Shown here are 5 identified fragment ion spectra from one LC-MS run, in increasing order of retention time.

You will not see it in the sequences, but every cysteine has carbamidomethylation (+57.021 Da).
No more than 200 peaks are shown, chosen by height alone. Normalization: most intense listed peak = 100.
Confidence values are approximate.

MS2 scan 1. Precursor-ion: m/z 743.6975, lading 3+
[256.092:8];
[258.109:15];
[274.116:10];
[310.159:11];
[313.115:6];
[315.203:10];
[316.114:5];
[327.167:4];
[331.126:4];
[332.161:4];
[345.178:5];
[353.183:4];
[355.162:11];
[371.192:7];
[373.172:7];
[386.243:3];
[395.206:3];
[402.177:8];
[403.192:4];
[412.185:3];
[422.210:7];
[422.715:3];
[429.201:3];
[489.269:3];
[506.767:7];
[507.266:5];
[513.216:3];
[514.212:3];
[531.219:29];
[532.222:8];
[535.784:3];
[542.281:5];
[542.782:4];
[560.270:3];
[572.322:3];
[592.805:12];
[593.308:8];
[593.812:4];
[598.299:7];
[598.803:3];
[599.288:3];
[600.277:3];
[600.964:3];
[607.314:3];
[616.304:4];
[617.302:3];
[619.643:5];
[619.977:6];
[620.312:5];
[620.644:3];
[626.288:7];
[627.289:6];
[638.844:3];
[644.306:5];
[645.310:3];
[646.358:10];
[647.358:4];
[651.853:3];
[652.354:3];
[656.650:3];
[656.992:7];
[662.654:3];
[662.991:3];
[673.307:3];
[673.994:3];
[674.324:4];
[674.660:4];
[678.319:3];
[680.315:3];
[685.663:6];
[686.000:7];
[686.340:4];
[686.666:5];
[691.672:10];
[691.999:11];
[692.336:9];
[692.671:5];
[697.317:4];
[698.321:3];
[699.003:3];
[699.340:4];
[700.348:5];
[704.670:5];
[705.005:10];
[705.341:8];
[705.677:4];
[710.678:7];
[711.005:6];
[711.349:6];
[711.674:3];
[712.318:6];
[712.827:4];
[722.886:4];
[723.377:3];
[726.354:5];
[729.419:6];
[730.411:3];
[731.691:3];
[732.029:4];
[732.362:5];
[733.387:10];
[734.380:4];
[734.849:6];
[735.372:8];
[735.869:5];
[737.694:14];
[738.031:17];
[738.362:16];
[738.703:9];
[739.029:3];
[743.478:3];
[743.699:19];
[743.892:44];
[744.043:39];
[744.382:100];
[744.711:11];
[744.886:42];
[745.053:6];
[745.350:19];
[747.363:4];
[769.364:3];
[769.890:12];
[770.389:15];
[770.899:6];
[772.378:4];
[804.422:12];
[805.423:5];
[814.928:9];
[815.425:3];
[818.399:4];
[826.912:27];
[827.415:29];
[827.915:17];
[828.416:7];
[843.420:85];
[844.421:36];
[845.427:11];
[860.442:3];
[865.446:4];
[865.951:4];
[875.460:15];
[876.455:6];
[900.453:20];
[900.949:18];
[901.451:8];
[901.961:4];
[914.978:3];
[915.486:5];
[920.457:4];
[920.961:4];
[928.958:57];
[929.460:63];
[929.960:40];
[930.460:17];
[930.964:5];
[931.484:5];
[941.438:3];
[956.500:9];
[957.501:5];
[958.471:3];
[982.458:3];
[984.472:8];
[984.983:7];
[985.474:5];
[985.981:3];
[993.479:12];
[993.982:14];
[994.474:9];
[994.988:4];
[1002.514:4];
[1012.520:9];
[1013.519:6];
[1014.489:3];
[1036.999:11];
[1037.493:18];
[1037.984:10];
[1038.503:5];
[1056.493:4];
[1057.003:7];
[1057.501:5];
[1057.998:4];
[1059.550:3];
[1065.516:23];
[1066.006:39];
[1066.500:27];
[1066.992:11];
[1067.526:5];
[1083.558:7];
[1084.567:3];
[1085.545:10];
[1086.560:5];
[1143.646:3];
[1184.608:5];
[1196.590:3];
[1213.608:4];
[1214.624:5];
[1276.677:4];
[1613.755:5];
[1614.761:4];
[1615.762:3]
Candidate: VGSEGFNK(+226.08)TAHAASPYAAPK (confidence 90%)
PTMs: biotinylation on K8; Elemental formula: C99H149N27O30S; Mass error: +1.0 ppm; Observed mass: 2228.071 Da; Residues the ladder does not order: P15-Y16, A18-K20
Interpreted peaks: 929.46 is y16^2+ isotope, 928.96 is y16^2+, 929.96 is y16^2+ 2nd isotope, 827.42 is y14^2+ isotope, 826.91 is y14^2+, 1065.52 is y19^2+, 900.45 is y15^2+, 743.70 is precursor^3+, 900.95 is y15^2+ isotope, 1037.49 is y18^2+ isotope, 930.46 is y16^2+ 3rd isotope, 738.03 is precursor-18^3+ isotope, 827.92 is y14^2+ 2nd isotope, 738.36 is precursor-18^3+ 2nd isotope, 875.46 is y9, 770.39 is y13^2+ isotope, 737.69 is precursor-18^3+, 804.42 is y8, 592.81 is y12^2+, 769.89 is y13^2+, 355.16 is b4-18, 1037.00 is y18^2+, 315.20 is y3, 646.36 is y6, 733.39 is y7, 738.70 is precursor-18^3+ 3rd isotope, 1012.52 is y10, 984.47 is b18-18^2+, 901.45 is y15^2+ 2nd isotope, 593.31 is y12^2+ isotope, 1083.56 is y11, 828.42 is y14^2+ 3rd isotope, 710.68 is y19^3+, 506.77 is y10^2+, 1057.00 is y19-17^2+, 373.17 is b4, 1013.52 is y10 isotope, 507.27 is y10^2+ isotope, 1057.50 is y19-17^2+ isotope, 1184.61 is y12, 542.28 is y11^2+, 345.18 is a4, 805.42 is y8 isotope, 920.46 is y16-17^2+, 327.17 is int. AASP, 920.96 is y16-17^2+ isotope, 647.36 is y6 isotope, 1056.49 is y19-18^2+, 1058.00 is y19-17^2+ 2nd isotope, 542.78 is y11^2+ isotope, 818.40 is y14-17^2+, 332.16 is int. PYA, 593.81 is y12^2+ 2nd isotope, 331.13 is int. GSEG, 901.96 is y15^2+ 3rd isotope, 386.24 is y4, 662.65 is y17^3+, 662.99 is y17^3+ isotope, 1084.57 is y11 isotope, 412.19 is b5-18, 600.28 is b10-18^2+

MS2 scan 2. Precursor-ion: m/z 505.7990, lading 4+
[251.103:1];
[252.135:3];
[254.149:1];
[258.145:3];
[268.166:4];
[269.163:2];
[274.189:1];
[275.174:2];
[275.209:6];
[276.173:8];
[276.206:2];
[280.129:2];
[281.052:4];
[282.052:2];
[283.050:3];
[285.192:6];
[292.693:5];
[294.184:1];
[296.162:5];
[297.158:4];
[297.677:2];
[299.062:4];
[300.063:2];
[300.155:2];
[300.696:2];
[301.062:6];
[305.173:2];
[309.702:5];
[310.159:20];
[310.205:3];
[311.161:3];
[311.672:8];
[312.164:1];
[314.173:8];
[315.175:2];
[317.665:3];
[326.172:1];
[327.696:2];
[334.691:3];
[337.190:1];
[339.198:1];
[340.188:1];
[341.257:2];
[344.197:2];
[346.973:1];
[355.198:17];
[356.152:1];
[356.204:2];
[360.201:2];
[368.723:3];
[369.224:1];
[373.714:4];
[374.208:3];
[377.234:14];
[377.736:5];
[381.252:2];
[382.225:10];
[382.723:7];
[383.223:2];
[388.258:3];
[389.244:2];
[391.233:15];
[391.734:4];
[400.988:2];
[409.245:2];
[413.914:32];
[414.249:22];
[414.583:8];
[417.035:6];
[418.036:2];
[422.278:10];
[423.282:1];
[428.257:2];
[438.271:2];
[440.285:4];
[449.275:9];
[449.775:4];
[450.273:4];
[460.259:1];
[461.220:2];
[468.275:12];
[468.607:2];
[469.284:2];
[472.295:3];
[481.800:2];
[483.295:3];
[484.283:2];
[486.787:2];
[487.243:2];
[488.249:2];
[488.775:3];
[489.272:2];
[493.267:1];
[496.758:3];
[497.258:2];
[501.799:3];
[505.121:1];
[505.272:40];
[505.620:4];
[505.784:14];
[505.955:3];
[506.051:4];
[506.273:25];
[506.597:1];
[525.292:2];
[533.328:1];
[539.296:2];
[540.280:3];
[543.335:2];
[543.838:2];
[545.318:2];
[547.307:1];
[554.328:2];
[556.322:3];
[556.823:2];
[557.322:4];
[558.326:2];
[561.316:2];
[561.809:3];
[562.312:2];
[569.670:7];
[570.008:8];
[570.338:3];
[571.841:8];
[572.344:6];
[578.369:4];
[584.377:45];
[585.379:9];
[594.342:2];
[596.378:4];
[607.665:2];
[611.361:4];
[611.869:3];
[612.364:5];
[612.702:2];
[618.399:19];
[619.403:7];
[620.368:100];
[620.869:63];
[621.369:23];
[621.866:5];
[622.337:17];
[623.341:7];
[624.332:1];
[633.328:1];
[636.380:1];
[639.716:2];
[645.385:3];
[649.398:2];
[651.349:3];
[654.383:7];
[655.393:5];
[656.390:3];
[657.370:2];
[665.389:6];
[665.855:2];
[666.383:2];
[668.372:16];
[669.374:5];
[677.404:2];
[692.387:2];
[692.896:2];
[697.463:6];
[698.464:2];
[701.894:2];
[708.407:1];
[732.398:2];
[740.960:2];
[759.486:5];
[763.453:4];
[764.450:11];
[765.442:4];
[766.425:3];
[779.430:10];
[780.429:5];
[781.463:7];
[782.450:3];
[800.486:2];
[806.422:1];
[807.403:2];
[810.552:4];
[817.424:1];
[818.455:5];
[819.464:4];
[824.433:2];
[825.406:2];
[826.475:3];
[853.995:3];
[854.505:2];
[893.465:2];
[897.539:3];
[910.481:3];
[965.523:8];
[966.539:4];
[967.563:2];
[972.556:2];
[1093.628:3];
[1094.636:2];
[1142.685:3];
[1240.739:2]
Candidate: NAKPEKIPGLK(+226.08)PVFKK (confidence 90%)
PTMs: biotinylation on K11; Elemental formula: C95H158N24O22S; Mass error: -1.7 ppm; Observed mass: 2019.167 Da; Residues the ladder does not order: N1-A2, P4-E5, P12-V13
Interpreted peaks: 620.37 is y9^2+, 620.87 is y9^2+ isotope, 413.91 is y9^3+, 621.37 is y9^2+ 2nd isotope, 414.25 is y9^3+ isotope, 618.40 is y5, 355.20 is int. KPE, 622.34 is int. PGLK(+226.08), 668.37 is b6, 391.23 is b7^2+, 468.28 is b9^2+, 382.23 is b7-18^2+, 422.28 is y3, 570.01 is y13^3+ isotope, 571.84 is y8^2+, 414.58 is y9^3+ 2nd isotope, 276.17 is int. FK, 623.34 is int. PGLK(+226.08) isotope, 781.46 is b7, 619.40 is y5 isotope, 569.67 is y13^3+, 275.21 is y2, 572.34 is y8^2+ isotope, 621.87 is y9^2+ 3rd isotope, 309.70 is y5^2+, 612.36 is y14^3+, 669.37 is b6 isotope, 763.45 is b7-18, 268.17 is int. IPG, 297.16 is b3-17, 391.73 is b7^2+ isotope, 334.69 is b6^2+, 483.30 is int. KPEK, 651.35 is b6-17, 310.21 is y5^2+ isotope, 540.28 is b5, 258.15 is int. EK, 854.00 is y13^2+, 570.34 is y13^3+ 2nd isotope, 1142.69 is y8, 472.30 is int. PVFK, 612.70 is y14^3+ isotope, 701.89 is b11^2+, 356.20 is int. KPE isotope, 543.34 is y7^2+, 344.20 is int. PVF, 486.79 is y6^2+, 972.56 is y6, 740.96 is y11^2+, 543.84 is y7^2+ isotope, 854.51 is y13^2+ isotope, 381.25 is int. IPGL, 337.19 is int. KPE-18, 326.17 is b6-17^2+, 423.28 is y3 isotope

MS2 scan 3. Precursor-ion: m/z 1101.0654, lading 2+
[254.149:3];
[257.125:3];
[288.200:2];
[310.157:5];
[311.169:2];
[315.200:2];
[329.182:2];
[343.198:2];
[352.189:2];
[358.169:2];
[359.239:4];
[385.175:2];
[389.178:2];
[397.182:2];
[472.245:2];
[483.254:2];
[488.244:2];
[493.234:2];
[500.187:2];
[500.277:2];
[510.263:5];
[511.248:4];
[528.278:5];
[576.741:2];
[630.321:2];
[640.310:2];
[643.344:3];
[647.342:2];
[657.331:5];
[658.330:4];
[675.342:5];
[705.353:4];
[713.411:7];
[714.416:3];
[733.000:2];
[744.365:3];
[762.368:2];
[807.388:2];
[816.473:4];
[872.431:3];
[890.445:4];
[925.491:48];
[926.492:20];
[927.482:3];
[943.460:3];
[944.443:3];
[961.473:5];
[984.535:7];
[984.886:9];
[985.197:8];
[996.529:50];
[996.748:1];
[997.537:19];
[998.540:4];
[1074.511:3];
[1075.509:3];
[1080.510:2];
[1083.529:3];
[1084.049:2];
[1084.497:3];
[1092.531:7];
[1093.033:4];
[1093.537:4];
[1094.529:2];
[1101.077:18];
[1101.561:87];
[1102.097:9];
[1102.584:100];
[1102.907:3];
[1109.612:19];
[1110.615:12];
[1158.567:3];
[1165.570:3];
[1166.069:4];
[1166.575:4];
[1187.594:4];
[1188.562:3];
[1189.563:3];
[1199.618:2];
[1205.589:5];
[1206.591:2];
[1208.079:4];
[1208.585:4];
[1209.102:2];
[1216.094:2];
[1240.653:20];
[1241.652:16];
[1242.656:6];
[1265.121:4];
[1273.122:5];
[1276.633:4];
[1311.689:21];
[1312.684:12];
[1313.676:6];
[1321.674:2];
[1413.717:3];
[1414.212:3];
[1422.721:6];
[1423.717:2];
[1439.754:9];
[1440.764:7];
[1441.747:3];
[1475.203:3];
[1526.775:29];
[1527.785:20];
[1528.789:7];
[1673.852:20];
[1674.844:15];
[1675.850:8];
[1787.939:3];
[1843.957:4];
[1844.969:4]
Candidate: GQATGLFSQAMIAPDK(+226.08)AIR (confidence 90%)
PTMs: biotinylation on K16; Elemental formula: C96H157N27O28S2; Mass error: +1.3 ppm; Observed mass: 2200.116 Da; Residues the ladder does not order: G1-A3, G5-L6, P14-D15, I18-R19
Interpreted peaks: 996.53 is y7, 925.49 is y6, 1526.78 is y12, 1311.69 is y10, 1240.65 is y9, 926.49 is y6 isotope, 1673.85 is y13, 1527.79 is y12 isotope, 997.54 is y7 isotope, 1109.61 is y8, 1241.65 is y9 isotope, 1674.84 is y13 isotope, 1110.62 is y8 isotope, 1312.68 is y10 isotope, 1439.75 is y11, 1675.85 is y13 2nd isotope, 1440.76 is y11 isotope, 713.41 is y4, 1528.79 is y12 2nd isotope, 1242.66 is y9 2nd isotope, 1422.72 is y11-17, 528.28 is b6, 675.34 is b7, 1205.59 is b12, 510.26 is b6-18, 657.33 is b7-18, 961.47 is b10, 1276.63 is b13, 998.54 is y7 2nd isotope, 890.45 is b9, 511.25 is b6-17, 1843.96 is y15, 1844.97 is y15 isotope, 1187.59 is b12-18, 658.33 is b7-18 isotope, 359.24 is y3, 744.37 is b8-18, 872.43 is b9-18, 714.42 is y4 isotope, 944.44 is b10-17, 1188.56 is b12-17, 257.13 is b3, 943.46 is b10-18, 1074.51 is b11-18, 1075.51 is b11-18 isotope, 1189.56 is b12-17 isotope, 1206.59 is b12 isotope, 1423.72 is y11-17 isotope, 358.17 is b4, 288.20 is y2, 343.20 is int. ATGL, 647.34 is y10-18^2+, 762.37 is b8, 397.18 is b5-18

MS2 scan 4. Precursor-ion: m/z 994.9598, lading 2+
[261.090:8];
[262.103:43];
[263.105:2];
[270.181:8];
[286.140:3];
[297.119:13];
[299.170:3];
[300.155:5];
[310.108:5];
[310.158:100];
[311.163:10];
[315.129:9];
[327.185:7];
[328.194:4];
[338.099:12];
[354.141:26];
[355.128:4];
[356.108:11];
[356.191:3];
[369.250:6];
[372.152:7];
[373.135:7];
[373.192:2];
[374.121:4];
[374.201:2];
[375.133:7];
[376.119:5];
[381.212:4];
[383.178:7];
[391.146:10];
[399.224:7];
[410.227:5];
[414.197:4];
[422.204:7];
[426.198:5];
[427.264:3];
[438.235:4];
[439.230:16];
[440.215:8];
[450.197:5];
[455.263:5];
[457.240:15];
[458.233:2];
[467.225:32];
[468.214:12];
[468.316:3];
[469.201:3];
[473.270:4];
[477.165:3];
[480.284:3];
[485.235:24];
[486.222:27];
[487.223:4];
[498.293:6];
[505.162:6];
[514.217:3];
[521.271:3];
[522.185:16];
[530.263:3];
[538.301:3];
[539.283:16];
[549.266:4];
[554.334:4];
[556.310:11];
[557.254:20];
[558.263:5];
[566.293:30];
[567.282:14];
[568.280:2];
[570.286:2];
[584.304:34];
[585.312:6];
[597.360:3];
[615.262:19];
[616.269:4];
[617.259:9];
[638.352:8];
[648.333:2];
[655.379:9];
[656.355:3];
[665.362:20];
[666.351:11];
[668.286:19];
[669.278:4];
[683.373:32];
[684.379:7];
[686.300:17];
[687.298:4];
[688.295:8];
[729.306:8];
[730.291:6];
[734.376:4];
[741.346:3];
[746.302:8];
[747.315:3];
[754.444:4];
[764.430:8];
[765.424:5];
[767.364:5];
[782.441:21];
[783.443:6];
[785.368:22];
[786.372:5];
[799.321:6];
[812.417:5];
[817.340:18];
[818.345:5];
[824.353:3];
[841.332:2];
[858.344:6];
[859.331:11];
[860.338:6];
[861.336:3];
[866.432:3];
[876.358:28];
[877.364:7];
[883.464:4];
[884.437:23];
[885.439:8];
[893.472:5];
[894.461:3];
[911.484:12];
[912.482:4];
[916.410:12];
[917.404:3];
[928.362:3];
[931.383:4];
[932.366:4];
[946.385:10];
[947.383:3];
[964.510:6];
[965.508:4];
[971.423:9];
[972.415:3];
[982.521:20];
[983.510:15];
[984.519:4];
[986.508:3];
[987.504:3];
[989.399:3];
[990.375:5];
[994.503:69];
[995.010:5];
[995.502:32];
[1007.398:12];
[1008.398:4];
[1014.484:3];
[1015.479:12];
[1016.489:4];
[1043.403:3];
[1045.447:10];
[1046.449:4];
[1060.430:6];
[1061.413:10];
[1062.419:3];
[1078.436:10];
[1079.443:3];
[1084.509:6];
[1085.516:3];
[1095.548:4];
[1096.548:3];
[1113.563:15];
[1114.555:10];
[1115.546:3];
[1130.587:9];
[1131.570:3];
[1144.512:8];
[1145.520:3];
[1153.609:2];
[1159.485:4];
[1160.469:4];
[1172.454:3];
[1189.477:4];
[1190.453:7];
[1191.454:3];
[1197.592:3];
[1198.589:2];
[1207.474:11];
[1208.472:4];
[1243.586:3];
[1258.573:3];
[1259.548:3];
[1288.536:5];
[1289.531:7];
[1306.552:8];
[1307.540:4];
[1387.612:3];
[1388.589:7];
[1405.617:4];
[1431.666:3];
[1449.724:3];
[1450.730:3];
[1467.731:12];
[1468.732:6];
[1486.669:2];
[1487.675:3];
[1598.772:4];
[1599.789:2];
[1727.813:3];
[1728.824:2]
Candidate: EGQGLVVVEAMK(+226.08)MENE (confidence 90%)
PTMs: biotinylation on K12; Elemental formula: C83H137N21O29S3; Mass error: -0.1 ppm; Observed mass: 1987.905 Da; Residues the ladder does not order: E1-Q3, N15-E16
Interpreted peaks: 262.10 is y2, 584.30 is b6, 467.23 is b5-18, 683.37 is b7, 566.29 is b6-18, 876.36 is y5, 486.22 is int. MK(+226.08), 354.14 is b4-18, 485.24 is b5, 782.44 is b8, 982.52 is b10, 665.36 is b7-18, 557.25 is int. AMK(+226.08), 615.26 is int. K(+226.08)ME, 686.30 is int. EAMK(+226.08), 522.19 is y4, 1113.56 is b11, 457.24 is a5, 567.28 is b6-17, 297.12 is b3-18, 911.48 is b9, 1007.40 is y6, 1467.73 is b12, 666.35 is b7-17, 556.31 is a6, 859.33 is y5-17, 1207.47 is y8, 391.15 is y3, 1078.44 is y7, 1061.41 is y7-17, 617.26 is int. MK(+226.08)M, 315.13 is b3, 655.38 is a7, 1306.55 is y9, 764.43 is b8-18, 746.30 is int. MK(+226.08)ME, 729.31 is int. K(+226.08)MEN, 270.18 is int. GLV, 261.09 is int. ME, 688.30 is int. AMK(+226.08)M, 375.13 is int. MEN, 1190.45 is y8-17, 877.36 is y5 isotope, 684.38 is b7 isotope, 373.14 is y3-18, 372.15 is b4, 399.22 is int. VVEA, 1289.53 is y9-17, 1388.59 is y10-17, 964.51 is b10-18, 1060.43 is y7-18, 783.44 is b8 isotope, 858.34 is y5-18, 585.31 is b6 isotope, 1468.73 is b12 isotope, 369.25 is int. GLVV, 505.16 is y4-17, 860.34 is y5-17 isotope, 990.38 is y6-17, 300.16 is int. VEA, 1288.54 is y9-18, 893.47 is b9-18, 487.22 is int. MK(+226.08) isotope, 912.48 is b9 isotope, 754.44 is a8, 1008.40 is y6 isotope, 355.13 is b4-17, 965.51 is b10-18 isotope, 1189.48 is y8-18, 1095.55 is b11-18, 616.27 is int. K(+226.08)ME isotope, 1598.77 is b13, 734.38 is b12^2+, 1405.62 is y10, 687.30 is int. EAMK(+226.08) isotope, 1208.47 is y8 isotope, 374.12 is y3-17, 1387.61 is y10-18, 356.19 is int. GQGL, 299.17 is int. QGL, 1079.44 is y7 isotope, 1450.73 is b12-18 isotope, 861.34 is y5-17 2nd isotope, 1449.72 is b12-18, 894.46 is b9-17, 1062.42 is y7-17 isotope, 1487.68 is y11-18 isotope, 1191.45 is y8-17 isotope, 1727.81 is b14, 1096.55 is b11-18 isotope, 1728.82 is b14 isotope, 263.11 is y2 isotope, 1486.67 is y11-18, 568.28 is b6-17 isotope, 1599.79 is b13 isotope

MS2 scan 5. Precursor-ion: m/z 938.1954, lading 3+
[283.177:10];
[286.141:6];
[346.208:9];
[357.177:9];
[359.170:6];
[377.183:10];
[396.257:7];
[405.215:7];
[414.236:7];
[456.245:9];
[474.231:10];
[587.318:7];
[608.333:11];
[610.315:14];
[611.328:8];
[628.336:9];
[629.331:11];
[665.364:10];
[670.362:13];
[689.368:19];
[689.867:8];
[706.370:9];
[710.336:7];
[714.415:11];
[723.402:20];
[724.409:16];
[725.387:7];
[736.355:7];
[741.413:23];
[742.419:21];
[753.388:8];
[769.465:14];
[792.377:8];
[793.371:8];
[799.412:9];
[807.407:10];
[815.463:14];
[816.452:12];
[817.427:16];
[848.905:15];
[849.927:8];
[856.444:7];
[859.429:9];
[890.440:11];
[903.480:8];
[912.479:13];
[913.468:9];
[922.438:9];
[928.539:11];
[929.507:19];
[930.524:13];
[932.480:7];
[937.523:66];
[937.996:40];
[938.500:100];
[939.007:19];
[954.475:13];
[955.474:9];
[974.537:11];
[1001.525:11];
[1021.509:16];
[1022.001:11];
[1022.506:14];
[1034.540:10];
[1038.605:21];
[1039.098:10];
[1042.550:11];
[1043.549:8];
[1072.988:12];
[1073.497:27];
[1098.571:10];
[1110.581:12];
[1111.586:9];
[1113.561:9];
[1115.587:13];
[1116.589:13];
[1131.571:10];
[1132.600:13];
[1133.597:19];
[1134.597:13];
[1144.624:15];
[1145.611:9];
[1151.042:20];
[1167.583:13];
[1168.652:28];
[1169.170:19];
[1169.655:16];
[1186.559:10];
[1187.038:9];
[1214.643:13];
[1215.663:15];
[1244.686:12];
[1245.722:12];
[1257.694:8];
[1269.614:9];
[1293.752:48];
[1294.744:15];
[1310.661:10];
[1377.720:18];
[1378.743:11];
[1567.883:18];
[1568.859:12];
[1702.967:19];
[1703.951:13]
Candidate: VSFAAPYPGKIIPVNLSELGGELIAQK with an M+1 precursor (confidence 90%)
PTMs: none; Elemental formula: C131H211N31O37; Observed mass: 2811.564 Da (M+1 peak); Residues the ladder does not order: V1-A4, P6-Y7, P8-G9, K10-I12, P13-N15, S17-E18, G20-I24, A25-K27
Interpreted peaks: 1168.65 is y22^2+, 741.41 is y7-17, 1038.61 is y20^2+, 742.42 is y7-17 isotope, 1567.88 is y15, 1144.62 is y11, 815.46 is y8, 1244.69 is b12, 890.44 is b9, 928.54 is y9, 1001.53 is b10-17, 1039.10 is y20^2+ isotope, 346.21 is y3, 1257.69 is y12, 736.36 is b7, 405.22 is b4

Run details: The sample was prepared from Myxococcus xanthus. The sample: material: cells; treatment: biotin 100 µM and cephalexin 35 µg/ml; time: 4 h; medium: 1% CTT liquid medium; extract: streptavidin enrichment of biotinylated proteins, on-bead tryptic digest. Peptides were generated by digestion with trypsin. The instrument was Orbitrap Exploris 480, and the fragmentation method was HCD.